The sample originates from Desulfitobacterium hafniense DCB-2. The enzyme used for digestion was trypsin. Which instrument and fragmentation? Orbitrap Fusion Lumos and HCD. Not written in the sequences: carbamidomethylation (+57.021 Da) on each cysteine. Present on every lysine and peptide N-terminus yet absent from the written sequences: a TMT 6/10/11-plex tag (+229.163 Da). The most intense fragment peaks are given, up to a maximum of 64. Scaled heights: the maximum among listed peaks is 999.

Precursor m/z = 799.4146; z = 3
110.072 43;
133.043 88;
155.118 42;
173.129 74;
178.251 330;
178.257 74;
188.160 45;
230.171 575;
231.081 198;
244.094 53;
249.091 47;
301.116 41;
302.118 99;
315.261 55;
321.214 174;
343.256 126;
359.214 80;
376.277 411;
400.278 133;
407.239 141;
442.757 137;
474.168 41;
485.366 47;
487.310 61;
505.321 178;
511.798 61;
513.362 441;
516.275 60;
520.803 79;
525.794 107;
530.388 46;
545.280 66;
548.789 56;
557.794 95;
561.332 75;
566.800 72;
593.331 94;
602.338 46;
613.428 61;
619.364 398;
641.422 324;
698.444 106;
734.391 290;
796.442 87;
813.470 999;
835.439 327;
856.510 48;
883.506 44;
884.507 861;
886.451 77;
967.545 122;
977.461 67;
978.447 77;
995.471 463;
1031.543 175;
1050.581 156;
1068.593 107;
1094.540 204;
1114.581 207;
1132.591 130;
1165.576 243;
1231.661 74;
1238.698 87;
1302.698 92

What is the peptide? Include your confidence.
IGLQGDAM[+15.9949]TVAVCTDNEK
Reliability: very strong

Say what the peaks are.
{"b6": 813.470, "b7": 884.507, "cleaved tag": 230.171, "y6": 995.471, "b3": 513.362, "y1": 376.277, "y3": 619.364, "y5": 835.439, "b4": 641.422, "y4": 734.391, "y8": 1165.576, "b9-18": 1114.581, "y7": 1094.540, "internal-M[+15.9949]T-18": 231.081, "y2": 505.321, "b8": 1031.543, "b2": 400.278, "b9": 1132.591, "b1": 343.256, "b8-64": 967.545, "b9-64": 1068.593, "b5": 698.444, "b11": 1302.698, "immonium C(cam)": 133.043, "b11-64": 1238.698, "b6-17": 796.442, "y6-17": 978.447, "b10": 1231.661, "y6-18": 977.461, "a4": 613.428, "y2-18": 487.310, "a1": 315.261, "internal-NE": 244.094, "a7": 856.510, "internal-M[+15.9949]T": 249.091, "a3": 485.366, "y3-17": 602.338, "internal-QGD": 301.116}

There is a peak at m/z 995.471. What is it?
m/z 995.471 is identified as y6, representing the last 6 residues (CTDNEK), charge 1+.

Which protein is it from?
Uncharacterized protein (Dhaf_1087, B8FZS3), residues 107 to 124.